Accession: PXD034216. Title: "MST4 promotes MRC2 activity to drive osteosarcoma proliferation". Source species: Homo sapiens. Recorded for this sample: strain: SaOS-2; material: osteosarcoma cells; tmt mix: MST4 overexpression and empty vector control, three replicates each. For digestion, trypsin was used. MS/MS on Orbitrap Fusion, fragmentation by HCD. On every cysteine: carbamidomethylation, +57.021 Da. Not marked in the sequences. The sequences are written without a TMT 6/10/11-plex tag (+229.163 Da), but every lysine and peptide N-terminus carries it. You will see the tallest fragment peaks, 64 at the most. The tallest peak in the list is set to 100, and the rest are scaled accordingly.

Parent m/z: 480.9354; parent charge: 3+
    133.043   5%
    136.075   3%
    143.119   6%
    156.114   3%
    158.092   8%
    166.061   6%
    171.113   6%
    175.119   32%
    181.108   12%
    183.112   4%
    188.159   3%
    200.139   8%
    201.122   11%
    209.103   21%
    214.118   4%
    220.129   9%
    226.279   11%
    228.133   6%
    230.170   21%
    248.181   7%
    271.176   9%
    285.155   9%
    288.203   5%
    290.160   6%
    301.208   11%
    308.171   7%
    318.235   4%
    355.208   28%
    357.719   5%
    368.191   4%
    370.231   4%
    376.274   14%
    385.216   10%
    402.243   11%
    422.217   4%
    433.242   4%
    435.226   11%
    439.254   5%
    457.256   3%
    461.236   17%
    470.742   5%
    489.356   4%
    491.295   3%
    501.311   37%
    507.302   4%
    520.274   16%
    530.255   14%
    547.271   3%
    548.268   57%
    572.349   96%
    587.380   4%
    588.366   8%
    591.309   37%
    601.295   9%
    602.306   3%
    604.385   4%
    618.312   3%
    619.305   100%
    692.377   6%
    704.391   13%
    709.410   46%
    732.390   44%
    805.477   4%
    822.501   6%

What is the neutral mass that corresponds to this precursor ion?
1439.784 Da, found by subtracting 1.00728 from the m/z and multiplying the difference by 3.

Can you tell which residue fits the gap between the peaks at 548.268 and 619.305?
Peak-to-peak difference 71.037; matches alanine (A), residue mass 71.037.

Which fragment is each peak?
175.119	y1 +R
288.203	y2 +L
402.243	y3 +N
501.311	y4 +V
572.349	y5 +A
709.410	y6 +H
355.208	y6^2
822.501	y7 +I
301.208	b1 +A
461.236	b2 +C
548.268	b3 +S
619.305	b4 +A
732.390	b5 +I
435.226	b6^2 +H
470.742	b7^2 +A
520.274	b8^2 +V
158.092	y1-17
271.176	y2-17
385.216	y3-17
692.377	y6-17
805.477	y7-17
530.255	b3-18
601.295	b4-18
433.242	a2
591.309	a4
704.391	a5
143.119	internal AV-28
171.113	internal AV
181.108	internal HA-28
200.139	internal NL-28
209.103	internal HA
214.118	internal VN
228.133	internal NL
285.155	internal AVN
308.171	internal HAV
133.043	imm. C(cam)
230.170	intact tag

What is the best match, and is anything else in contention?
ACSAIHAVNLR
Probability correct: 99%

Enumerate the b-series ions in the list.
b1, b2, b3, b4, b5, b6, b7 and b8.

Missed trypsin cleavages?
Zero.

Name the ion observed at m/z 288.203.
At m/z 288.203 the ion is y2, which denotes the last 2 residues (LR), charge 1+.